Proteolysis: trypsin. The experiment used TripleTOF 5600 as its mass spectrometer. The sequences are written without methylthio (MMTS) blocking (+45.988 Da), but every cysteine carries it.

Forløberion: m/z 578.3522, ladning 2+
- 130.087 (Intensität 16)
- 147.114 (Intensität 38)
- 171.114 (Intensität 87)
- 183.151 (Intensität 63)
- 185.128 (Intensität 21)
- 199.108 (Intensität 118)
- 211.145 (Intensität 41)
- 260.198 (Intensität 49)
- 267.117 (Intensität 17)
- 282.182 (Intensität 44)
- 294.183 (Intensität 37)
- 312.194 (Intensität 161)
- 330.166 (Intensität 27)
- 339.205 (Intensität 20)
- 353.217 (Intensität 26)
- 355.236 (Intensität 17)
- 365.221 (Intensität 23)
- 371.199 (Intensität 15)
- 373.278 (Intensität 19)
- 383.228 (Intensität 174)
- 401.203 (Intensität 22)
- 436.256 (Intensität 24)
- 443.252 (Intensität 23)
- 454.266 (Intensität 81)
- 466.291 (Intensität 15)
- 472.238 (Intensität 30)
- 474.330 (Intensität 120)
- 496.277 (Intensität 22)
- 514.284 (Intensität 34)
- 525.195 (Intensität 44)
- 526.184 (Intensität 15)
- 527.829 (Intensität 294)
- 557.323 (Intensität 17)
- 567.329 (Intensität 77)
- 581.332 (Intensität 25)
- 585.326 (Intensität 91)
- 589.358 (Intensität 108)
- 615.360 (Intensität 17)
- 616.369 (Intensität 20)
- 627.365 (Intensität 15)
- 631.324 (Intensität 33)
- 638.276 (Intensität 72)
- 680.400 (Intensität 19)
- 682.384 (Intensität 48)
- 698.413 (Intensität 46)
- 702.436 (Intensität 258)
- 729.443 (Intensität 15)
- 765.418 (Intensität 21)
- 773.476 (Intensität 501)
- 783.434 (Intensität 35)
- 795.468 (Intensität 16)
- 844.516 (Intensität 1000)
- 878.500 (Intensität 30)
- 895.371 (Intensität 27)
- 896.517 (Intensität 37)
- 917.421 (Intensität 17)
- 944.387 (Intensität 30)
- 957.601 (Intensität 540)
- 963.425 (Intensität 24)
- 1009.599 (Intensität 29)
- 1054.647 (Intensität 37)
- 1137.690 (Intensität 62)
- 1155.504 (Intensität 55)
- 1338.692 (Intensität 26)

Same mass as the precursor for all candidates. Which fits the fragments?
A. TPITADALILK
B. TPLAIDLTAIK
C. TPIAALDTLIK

TPIAALDTLIK (C).

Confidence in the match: very strong
Fragment assignments: 844.516 [y8], 957.601 [y9], 773.476 [y7], 527.829 [y10^2+], 702.436 [y6], 383.228 [b4], 312.194 [b3], 474.330 [y4], 199.108 [b2], 589.358 [y5], 171.114 [a2], 454.266 [b5], 183.151 [internal PI-CO], 260.198 [y2], 682.384 [b7], 282.182 [internal PIA], 211.145 [internal PI], 147.114 [y1], 1054.647 [y10], 294.183 [b3-H2O], 896.517 [b9], 783.434 [b8], 878.500 [b9-H2O], 1009.599 [b10], 330.166 [internal LDT], 353.217 [internal PIAA], 581.332 [internal PIAALD], 436.256 [b5-H2O], 365.221 [b4-H2O], 443.252 [internal LDTL], 401.203 [internal ALDT], 765.418 [b8-H2O], 185.128 [internal IA], 373.278 [y3], 355.236 [a4], 130.087 [y1-NH3], 371.199 [internal AALD]